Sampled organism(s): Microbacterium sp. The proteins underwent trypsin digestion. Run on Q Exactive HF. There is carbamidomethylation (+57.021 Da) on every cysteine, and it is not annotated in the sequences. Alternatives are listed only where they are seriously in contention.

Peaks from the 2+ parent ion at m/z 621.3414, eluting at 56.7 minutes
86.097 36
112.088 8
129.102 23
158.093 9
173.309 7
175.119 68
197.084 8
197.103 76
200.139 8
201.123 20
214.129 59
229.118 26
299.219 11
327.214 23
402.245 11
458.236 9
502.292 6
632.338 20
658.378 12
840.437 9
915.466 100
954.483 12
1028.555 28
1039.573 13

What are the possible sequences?
* GRIPWTENLR: 0.99

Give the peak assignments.
86.097 imm(L/I)
112.088 imm(R-NH3)
158.093 y1-NH3
175.119 y1
197.103 b2-NH3
214.129 b2
299.219 a3
327.214 b3
402.245 y3
458.236 y7++
632.338 y5
840.437 b7
915.466 y7
954.483 b8
1028.555 y8

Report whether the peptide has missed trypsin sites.
Uncut after R2; total 1.